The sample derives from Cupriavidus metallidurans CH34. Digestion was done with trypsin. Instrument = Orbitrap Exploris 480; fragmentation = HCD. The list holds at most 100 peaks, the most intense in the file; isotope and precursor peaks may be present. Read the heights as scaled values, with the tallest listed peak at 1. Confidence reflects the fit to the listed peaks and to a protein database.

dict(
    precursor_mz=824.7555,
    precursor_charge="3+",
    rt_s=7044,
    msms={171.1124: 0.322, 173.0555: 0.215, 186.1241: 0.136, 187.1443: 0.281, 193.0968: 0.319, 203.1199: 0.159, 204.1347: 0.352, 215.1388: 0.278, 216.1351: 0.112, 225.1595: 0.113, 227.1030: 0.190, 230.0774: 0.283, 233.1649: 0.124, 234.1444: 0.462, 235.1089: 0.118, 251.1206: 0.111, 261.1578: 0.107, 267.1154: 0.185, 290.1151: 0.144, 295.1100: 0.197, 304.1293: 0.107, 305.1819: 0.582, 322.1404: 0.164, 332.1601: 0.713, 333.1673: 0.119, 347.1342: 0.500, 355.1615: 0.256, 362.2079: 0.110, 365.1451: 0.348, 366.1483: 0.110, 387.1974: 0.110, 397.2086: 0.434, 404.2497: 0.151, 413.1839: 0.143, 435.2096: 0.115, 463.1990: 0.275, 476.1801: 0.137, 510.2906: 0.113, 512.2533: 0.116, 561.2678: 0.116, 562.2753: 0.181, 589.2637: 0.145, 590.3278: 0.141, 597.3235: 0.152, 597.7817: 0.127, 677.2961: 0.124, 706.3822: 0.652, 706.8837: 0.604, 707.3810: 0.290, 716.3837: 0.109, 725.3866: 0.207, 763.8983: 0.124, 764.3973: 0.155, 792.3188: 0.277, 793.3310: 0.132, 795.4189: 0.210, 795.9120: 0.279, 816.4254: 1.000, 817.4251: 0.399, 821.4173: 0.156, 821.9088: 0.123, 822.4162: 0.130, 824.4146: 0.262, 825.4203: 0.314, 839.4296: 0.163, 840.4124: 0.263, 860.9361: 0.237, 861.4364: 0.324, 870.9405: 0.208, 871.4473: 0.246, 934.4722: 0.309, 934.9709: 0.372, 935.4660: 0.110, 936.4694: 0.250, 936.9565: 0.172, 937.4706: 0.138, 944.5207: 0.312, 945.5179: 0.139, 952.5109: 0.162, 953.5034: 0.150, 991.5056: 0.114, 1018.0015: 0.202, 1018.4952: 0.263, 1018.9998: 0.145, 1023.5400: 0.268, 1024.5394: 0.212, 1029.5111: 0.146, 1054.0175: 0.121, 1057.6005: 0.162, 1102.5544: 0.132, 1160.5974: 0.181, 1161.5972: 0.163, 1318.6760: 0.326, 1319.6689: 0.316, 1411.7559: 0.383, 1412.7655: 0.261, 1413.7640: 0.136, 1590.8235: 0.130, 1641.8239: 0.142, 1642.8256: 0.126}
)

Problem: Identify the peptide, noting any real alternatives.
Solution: LGVPAYMVDDPEQLKPEWVTGK
How sure: 0.99
Close rivals: -

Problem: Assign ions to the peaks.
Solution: 171.1124 b2, 186.1241 y2-H2O, 204.1347 y2, 305.1819 y3, 332.1601 int. PAY, 355.1615 int. PEQ, 366.1483 int. AYM, 404.2497 y4, 413.1839 int. PEW, 463.1990 int. PAYM, 512.2533 int. PEWV, 590.3278 y5, 677.2961 int. PAYMVD, 706.3822 y12(2+), 706.8837 y12(2+) 13C, 707.3810 y12(2+) 13C2, 763.8983 y13(2+), 764.3973 y13(2+) 13C, 816.4254 y7, 817.4251 y7 13C, 821.4173 y14(2+), 870.9405 y15(2+), 871.4473 y15(2+) 13C, 936.4694 y16(2+), 944.5207 y8, 945.5179 y8 13C, 1018.0015 y17(2+), 1018.4952 y17(2+) 13C, 1018.9998 y17(2+) 13C2, 1057.6005 y9, 1411.7559 y12, 1412.7655 y12 13C, 1413.7640 y12 13C2, 1641.8239 y14, 1642.8256 y14 13C

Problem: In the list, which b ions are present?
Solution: b2.

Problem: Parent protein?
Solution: 4-hydroxy-3-methylbut-2-enyl diphosphate reductase (ispH, Q1LJD5), residues 253 to 274.